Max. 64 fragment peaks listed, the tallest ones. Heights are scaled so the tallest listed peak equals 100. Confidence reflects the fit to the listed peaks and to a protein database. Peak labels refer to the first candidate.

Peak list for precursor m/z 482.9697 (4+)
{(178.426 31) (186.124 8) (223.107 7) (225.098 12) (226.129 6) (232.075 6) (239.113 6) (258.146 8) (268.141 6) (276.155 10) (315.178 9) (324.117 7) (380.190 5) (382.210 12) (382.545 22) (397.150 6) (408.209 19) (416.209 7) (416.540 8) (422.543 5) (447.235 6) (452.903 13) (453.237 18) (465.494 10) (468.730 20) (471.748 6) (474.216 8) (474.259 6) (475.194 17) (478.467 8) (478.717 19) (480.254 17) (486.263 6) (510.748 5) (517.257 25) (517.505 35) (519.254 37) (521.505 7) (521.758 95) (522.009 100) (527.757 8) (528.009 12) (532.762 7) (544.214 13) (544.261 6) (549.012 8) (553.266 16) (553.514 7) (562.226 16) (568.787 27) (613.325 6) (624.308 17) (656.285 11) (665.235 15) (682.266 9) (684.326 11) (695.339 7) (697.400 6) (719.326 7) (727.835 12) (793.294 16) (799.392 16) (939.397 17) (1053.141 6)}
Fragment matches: 276.155: y2 +EK | 613.325: y5 +HTV | 799.392: y7 +EG | 468.730: y8^2 +H | 519.254: y9^2 +T | 568.787: y10^2 +V | 684.326: y12^2 +CQ | 727.835: y13^2 +S | 225.098: b2 +HS | 475.194: b4 +SY | 562.226: b5 +S | 665.235: b6 +C | 793.294: b7 +Q | 397.150: b7^2 | 258.146: y2-18 | 624.308: y11-17^2 | 719.326: y13-17^2 | 544.214: b5-18 | 324.117: b6-18^2 | 478.467: precursor-18^4 | 478.717: precursor-17^4
Suggested sequence: HSSYSCQVTHEGHTVEK
Probability correct: 0.99
PTMs: none
Monoisotopic mass: 1927.8483 Da
Precursor error: +0.7 ppm
Explained intensity: 32%

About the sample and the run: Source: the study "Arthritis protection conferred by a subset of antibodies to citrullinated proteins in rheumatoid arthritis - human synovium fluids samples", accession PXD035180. Species sampled: Homo sapiens. Conditions of this sample: material: synovial fluid, immunoprecipitated; clinical group: rheumatoid arthritis. Digestion was done with trypsin. For these measurements the instrument was Orbitrap Fusion Lumos and fragmentation was done by HCD.